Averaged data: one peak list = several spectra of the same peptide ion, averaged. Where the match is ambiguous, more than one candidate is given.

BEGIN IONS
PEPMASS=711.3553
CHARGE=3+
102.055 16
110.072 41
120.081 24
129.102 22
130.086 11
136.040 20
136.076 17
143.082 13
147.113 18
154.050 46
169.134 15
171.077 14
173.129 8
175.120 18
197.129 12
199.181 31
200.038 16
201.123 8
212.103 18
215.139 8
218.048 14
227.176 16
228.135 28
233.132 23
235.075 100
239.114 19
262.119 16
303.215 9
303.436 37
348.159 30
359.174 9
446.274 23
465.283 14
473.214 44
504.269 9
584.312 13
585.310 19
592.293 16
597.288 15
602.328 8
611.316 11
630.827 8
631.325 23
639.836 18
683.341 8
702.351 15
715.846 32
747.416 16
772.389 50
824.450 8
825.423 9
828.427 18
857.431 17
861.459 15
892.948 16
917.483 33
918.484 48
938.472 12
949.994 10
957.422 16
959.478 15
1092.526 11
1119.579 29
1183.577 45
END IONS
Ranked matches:
1. SM(ox)IAGIFNVPAHM(ox)INDLEK, probability 90%
Modified residues: oxidation on M2 and oxidation on M13 | Elemental formula: C93H150N24O29S2 | Intensity explained: 35% | Backbone bonds with an ion: 7 of 18 | Order not fixed by the main ion series: S1-M2, G5-I6, F7-V9, P10-N15, D16-E18
Peak identities: 235.075 [b2] | 772.389 [y13++] | 1183.577 [y10] | 110.072 [imm(H)] | 348.159 [b3] | 1119.579 [y10-CH4SO] | 120.081 [imm(F)] | 129.102 [y1-H2O] | 147.113 [y1] | 857.431 [y15++] | 592.293 [y10++] | 892.948 [y16++] | 102.055 [imm(E)] | 171.077 [b2-CH4SO] | 130.086 [y1-NH3] | 504.269 [y4]

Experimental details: The sample was taken from Escherichia coli. Fragmented by HCD.